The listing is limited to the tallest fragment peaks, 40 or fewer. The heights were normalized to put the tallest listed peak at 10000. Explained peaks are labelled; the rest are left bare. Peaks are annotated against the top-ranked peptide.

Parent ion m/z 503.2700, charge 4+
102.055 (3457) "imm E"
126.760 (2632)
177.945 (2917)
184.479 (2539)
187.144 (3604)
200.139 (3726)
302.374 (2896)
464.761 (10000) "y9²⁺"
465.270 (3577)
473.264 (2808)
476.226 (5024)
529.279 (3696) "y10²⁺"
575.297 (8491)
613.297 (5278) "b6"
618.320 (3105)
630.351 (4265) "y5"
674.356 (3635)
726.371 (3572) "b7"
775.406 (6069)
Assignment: KPNTDGLNLEAAGVEKTPR
Confidence: highly likely, 90%
Modifications: none
Monoisotopic mass: 2009.0542 Da
Error: -1.6 ppm
Share of listed intensity explained: 37%
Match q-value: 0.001
Protein: Pyridine nucleotide-disulfide oxidoreductase (CPZ25_009030, A0A4P9C7M9)
Taxon: Eubacterium maltosivorans
Stretches of unproven order: K1-G6, N8-L9, A11-V14, E15-R19

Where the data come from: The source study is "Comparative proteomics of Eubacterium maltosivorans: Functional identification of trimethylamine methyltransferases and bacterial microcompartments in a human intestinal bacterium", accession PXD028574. The analysed material came from Eubacterium maltosivorans. Cell pellets were sonicated, reduced (DTT), denatured (urea), alkylated (acrylamide), cleaned up by PAC on speedbeads, trypsin-digested overnight; peptides analysed by nanoLC-MS/MS on an Orbitrap Exploris 480. The protease used was trypsin. Mass spectrometer Orbitrap Exploris 480, fragmentation HCD.